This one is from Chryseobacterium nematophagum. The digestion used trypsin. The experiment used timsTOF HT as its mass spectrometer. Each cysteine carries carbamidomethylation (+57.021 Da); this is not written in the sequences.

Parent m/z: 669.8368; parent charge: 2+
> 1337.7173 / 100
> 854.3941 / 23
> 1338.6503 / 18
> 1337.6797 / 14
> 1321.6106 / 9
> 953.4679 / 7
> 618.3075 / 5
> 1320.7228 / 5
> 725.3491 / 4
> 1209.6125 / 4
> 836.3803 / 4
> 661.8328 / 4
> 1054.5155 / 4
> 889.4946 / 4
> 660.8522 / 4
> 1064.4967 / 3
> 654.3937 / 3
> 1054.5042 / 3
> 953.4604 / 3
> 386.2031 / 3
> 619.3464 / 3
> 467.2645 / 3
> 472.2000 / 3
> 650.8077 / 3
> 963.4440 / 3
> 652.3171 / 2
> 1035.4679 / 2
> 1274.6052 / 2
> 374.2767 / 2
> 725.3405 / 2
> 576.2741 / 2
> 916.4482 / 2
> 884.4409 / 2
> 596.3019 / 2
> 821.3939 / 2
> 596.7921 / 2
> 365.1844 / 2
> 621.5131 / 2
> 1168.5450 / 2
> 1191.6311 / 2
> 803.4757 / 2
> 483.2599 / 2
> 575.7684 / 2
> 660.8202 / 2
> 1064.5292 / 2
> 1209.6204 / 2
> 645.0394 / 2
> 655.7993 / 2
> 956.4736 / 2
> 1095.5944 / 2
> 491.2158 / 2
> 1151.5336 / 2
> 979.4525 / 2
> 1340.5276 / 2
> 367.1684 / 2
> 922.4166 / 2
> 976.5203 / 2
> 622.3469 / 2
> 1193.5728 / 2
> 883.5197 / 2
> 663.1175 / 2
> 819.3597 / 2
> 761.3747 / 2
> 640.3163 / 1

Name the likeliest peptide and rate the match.
GINTVESTTAMSK, near certain, 99%

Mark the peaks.
y8: 854.3941
p: 1338.6503
y7: 725.3491
y8-H2O: 836.3803
y10: 1054.5042
y9: 953.4604
b4: 386.2031
b5-H2O: 467.2645
y11-H2O^2+i: 576.2741
b6-H2O: 596.3019
y3: 365.1844
y11: 1168.5450
y11-H2O^2: 575.7684
p-H2O^2: 660.8202
b10-H2O: 956.4736
y11-NH3: 1151.5336

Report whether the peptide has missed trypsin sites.
Missed cleavages: none.

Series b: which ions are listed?
b4.